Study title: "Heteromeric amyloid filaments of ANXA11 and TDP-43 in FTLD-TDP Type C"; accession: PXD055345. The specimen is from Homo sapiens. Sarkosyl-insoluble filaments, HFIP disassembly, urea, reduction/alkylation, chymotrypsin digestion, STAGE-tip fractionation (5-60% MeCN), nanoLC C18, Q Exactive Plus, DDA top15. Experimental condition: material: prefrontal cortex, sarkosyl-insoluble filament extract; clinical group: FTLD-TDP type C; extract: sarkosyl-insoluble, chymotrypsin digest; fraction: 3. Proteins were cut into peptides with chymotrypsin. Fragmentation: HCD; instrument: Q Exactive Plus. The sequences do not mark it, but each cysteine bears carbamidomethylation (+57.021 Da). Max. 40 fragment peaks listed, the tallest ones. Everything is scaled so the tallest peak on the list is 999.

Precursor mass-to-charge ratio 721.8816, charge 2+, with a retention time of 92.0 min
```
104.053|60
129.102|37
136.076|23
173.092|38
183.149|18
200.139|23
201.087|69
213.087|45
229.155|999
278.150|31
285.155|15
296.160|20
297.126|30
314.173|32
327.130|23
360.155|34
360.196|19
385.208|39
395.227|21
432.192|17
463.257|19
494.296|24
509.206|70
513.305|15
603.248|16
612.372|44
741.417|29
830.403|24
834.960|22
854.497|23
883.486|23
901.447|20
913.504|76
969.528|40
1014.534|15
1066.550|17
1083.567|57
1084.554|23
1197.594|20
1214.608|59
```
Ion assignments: 229.16 -> y2 +PL | 360.20 -> y3 +M | 201.09 -> b2 +AE | 314.17 -> b3 +I | 385.21 -> b4 +A | 513.31 -> b5 +K | 612.37 -> b6 +V | 741.42 -> b7 +E | 854.50 -> b8 +L | 969.53 -> b9 +D | 1083.57 -> b10 +N | 1214.61 -> b11 +M | 296.16 -> b3-H2O | 1066.55 -> b10-NH3 | 1197.59 -> b11-NH3 | 173.09 -> a2 | 200.14 -> internal AK | 104.05 -> Imm-M
Sequence: AEIAKVELDNMPL
Probability: 0.99
Calculated monoisotopic mass: 1441.7487 Da; Precursor error: -0.0 ppm; Matched intensity: 72%; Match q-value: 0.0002